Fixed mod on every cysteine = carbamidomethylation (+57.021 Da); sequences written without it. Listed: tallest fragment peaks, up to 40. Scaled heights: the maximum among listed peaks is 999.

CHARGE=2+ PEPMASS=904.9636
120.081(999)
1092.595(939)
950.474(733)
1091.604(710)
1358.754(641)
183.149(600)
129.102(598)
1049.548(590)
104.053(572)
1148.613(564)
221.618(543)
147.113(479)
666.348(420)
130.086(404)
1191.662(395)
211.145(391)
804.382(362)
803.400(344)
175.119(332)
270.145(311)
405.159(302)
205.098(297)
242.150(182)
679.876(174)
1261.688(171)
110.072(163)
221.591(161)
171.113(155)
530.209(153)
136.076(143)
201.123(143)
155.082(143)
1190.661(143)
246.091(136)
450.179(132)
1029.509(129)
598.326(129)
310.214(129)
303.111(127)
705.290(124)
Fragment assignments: 147.113 (y(1) +K), 666.348 (y(6)), 803.400 (y(7) +H), 950.474 (y(8) +F), 1049.548 (y(9) +V), 1148.613 (y(10) +V), 1261.688 (y(11) +I), 1358.754 (y(12) +P), 679.876 (y(12)^2), 205.098 (b(2) +FG), 450.179 (b(4) +MN), 129.102 (y(1)-H2O), 130.086 (y(1)-NH3), 530.209 (b(5)-NH3), 171.113 (int AV), 183.149 (int PI-CO), 211.145 (int PI), 246.091 (int MN), 303.111 (int GMN), 310.214 (int PIV), 104.053 (imm M), 110.072 (imm H), 120.081 (imm F), 136.076 (imm Y)
Peptide call: FGMNPIVVFHGYEAVK selected as M+1
Estimated probability: 0.90
PTMs: none | Calculated mass: 1806.9127 Da | Intensity explained: 64% | Organism: Homo sapiens

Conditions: The material is from Homo sapiens. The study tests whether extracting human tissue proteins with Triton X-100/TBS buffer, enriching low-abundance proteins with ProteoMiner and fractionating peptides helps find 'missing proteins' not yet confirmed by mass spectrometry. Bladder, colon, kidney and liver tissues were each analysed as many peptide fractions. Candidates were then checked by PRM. The sample: material: liver tissue; method: LC-MS/MS, Q Exactive HF. Fragment ions were generated by HCD.